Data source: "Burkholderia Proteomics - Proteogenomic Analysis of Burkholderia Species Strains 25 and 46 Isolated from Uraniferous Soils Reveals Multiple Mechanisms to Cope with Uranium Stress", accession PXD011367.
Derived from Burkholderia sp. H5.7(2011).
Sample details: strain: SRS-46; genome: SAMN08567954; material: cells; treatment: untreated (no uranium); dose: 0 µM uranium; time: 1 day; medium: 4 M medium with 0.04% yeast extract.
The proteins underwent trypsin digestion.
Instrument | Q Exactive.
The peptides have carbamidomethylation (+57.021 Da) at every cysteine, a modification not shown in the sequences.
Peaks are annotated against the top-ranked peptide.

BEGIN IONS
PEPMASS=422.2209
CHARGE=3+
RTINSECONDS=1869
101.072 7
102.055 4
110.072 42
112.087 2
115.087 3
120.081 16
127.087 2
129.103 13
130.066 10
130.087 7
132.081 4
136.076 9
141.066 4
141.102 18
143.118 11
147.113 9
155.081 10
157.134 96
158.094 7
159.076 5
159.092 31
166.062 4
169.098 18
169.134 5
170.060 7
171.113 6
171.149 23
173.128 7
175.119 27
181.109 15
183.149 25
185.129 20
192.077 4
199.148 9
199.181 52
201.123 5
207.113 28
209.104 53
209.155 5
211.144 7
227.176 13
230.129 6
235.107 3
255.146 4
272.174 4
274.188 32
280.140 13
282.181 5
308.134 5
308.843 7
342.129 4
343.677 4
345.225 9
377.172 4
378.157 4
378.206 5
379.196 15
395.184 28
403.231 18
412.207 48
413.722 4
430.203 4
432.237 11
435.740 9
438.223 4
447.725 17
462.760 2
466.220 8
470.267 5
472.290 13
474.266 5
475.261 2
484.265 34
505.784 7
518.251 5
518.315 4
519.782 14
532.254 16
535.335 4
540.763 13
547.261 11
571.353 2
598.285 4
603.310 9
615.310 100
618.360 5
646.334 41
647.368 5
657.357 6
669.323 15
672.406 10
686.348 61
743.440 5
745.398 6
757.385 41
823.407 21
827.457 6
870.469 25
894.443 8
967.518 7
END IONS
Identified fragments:
y1 175.119
y2 274.188
y3 403.231
y5 615.310
y6 686.348
y6²⁺ 343.677
y7 823.407
y7²⁺ 412.207
y8 894.443
y8²⁺ 447.725
y9²⁺ 540.763
b2 185.129
y1-NH3 158.094
y5-NH3 598.285
y6-NH3 669.323
y9-NH3²⁺ 532.254
a2 157.134
int. AP-CO 141.102
int. AP 169.098
int. AH-CO 181.109
int. AH 209.104
int. AHA 280.140
int. PDE 342.129
int. WAH 395.184
int. WAHA 466.220
imm. E 102.055
imm. H 110.072
imm. R-NH3 112.087
imm. W 159.092
Likeliest peptide: ALWAHAPDEVR
Assignment confidence: very strong
Calculated monoisotopic mass: 1263.6360 Da
Bond coverage: 8 of 10
Likely interfering peptide: VATVSLPR [z=2] - b2 171.113, y2 272.174, y4 472.290, y5 571.353, y6 672.406, y7 743.440